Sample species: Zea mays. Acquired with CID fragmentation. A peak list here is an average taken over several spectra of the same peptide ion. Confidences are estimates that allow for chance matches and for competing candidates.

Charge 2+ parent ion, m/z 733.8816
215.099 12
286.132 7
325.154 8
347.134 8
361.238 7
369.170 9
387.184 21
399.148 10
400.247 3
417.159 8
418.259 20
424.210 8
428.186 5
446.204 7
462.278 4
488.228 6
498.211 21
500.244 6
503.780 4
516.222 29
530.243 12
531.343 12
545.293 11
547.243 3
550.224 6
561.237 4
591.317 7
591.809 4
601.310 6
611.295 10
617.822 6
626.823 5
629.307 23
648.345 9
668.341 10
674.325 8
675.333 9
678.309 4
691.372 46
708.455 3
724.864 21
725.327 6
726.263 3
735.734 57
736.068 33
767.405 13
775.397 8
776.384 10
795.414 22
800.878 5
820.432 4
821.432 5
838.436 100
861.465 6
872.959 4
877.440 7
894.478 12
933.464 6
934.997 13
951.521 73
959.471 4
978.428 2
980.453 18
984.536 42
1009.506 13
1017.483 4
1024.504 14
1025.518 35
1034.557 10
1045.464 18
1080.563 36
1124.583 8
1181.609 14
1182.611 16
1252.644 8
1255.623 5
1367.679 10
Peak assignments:
m/z 361.238: y3 +TIK
m/z 418.259: y4 +G
m/z 531.343: y5 +I
m/z 691.372: y6 +C[Carbamidomethyl]
m/z 838.436: y7 +F
m/z 951.521: y8 +I
m/z 1080.563: y9 +E
m/z 1181.609: y10 +T
m/z 591.317: y10 2+
m/z 1252.644: y11 +A
m/z 626.823: y11 2+
m/z 1367.679: y12 +D
m/z 215.099: b2 +VD
m/z 286.132: b3 +A
m/z 387.184: b4 +T
m/z 516.222: b5 +E
m/z 629.307: b6 +I
m/z 776.384: b7 +F
m/z 400.247: y4-H2O
m/z 820.432: y7-H2O
m/z 617.822: y11-H2O 2+
m/z 675.333: y12-H2O 2+
m/z 369.170: b4-H2O
m/z 498.211: b5-H2O
m/z 611.295: b6-H2O
m/z 488.228: a5
m/z 601.310: a6
m/z 724.864: precursor-H2O 2+
m/z 417.159: internal-DATE
m/z 550.224: internal-EIFC[Carbamidomethyl]
m/z 591.809: y10 2+ isotope
m/z 1182.611: y10 isotope
Sequences that fit: {"VDATEIFC[Carbamidomethyl]IGTIK": "99%"}
Chemical formula: C65H107N15O21S
Calculated monoisotopic mass: 1465.7487 Da